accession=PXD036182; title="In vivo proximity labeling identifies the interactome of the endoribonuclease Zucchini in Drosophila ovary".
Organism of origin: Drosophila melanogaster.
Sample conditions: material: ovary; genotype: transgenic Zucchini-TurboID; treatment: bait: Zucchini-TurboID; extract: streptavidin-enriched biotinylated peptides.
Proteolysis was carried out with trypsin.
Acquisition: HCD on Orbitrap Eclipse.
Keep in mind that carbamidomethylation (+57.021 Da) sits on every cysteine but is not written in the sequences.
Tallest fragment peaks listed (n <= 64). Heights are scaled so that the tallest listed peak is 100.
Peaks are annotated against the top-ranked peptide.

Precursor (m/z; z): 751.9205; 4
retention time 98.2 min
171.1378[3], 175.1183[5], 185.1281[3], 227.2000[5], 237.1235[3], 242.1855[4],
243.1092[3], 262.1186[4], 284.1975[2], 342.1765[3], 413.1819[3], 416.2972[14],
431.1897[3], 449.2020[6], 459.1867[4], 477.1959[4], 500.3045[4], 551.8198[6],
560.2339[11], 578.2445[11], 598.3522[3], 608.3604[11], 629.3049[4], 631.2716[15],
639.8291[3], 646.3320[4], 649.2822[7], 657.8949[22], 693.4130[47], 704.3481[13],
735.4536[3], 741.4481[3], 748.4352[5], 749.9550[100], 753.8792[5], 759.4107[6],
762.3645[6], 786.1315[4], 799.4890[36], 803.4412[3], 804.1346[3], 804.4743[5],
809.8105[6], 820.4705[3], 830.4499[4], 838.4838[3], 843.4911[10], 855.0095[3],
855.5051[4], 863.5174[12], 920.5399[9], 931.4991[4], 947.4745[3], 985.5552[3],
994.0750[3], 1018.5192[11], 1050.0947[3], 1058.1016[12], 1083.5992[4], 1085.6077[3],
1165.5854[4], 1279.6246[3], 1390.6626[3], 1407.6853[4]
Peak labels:
  175.1183 y1 +R
  416.2972 y3 +KI
  551.8198 y9++
  608.3604 y10++ +L
  657.8949 y11++ +V
  693.4130 y12++ +A
  749.9550 y13++ +L
  500.3045 y13+++
  799.4890 y14++ +V
  863.5174 y15++ +Q
  920.5399 y16++ +N
  994.0750 y17++ +F
  1058.1016 y19++ +GA
  748.4352 y20+++ +K
  786.1315 y21+++ +L
  809.8105 y22+++ +A
  843.4911 y23+++ +T
  477.1959 b4
  578.2445 b5 +T
  649.2822 b6 +A
  762.3645 b7 +L
  947.4745 b9 +KG
  1018.5192 b10 +A
  1165.5854 b11 +F
  1279.6246 b12 +N
  1407.6853 b13 +Q
  704.3481 b13++
  753.8792 b14++ +V
  1085.6077 y9-NH3
  741.4481 y13-NH3++
  855.0095 y15-NH3++
  985.5552 y17-NH3++
  459.1867 b4-H2O
  560.2339 b5-H2O
  631.2716 b6-H2O
  1390.6626 b13-NH3
  449.2020 a4
  185.1281 internal AL
  242.1855 internal LK
  243.1092 internal NQ
  262.1186 internal FN
  284.1975 internal VLA
  342.1765 internal NQV
  855.5051 y15-NH3++ isotope
Candidate peptides:
- [Gln->pyro-Glu]-QTTYTALKGAFNQVLAVLTRVSQDKIR (near certain, 99%)
Formula: C134H222N38O40
Monoisotopic mass: 3003.6506 Da
Stretches of unproven order: Q1-Y4, T19-D24, K25-I26